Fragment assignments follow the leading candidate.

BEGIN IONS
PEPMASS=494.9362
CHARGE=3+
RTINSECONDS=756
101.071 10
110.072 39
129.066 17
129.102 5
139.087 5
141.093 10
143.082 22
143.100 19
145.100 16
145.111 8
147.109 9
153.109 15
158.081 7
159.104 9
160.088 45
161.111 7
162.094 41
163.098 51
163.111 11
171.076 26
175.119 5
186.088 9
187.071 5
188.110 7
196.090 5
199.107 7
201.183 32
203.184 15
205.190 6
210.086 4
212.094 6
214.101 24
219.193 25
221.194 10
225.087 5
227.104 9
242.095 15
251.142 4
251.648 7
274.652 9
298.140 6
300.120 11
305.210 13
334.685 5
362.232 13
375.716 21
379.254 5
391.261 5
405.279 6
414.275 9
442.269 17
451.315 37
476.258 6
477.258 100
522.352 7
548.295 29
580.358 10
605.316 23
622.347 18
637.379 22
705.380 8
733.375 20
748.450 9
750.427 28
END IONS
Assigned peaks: y1+ (451.315), y2+ (580.358), y3+ (637.379), y4+ (750.427), y4++ (375.716), b1+ (362.232), b2+ (477.258), b3+ (548.295), b4+ (605.316), b5+ (733.375), a5+ (705.380), int P[Oxidation]GE (300.120), immonium Q (101.071), intact tag (305.210)
Leading candidate: [iTRAQ8plex]-GDAGQP[Oxidation]GEK[iTRAQ8plex]
Confidence: very likely, 90%
Other possibilities: none found
Modified residues: an iTRAQ 8-plex tag on the N-terminus, oxidation on P6 and an iTRAQ 8-plex tag on K9
Chemical formula: C48[13C]14H103N17[15N]2O22
Calculated monoisotopic mass: 1481.7935 Da
Backbone bonds with an ion: 8 of 8
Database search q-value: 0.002

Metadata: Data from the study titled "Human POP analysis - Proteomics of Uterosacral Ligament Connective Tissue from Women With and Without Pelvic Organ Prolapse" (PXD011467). The sample material stems from Homo sapiens. Enzyme: trypsin. Source instrument: Q Exactive.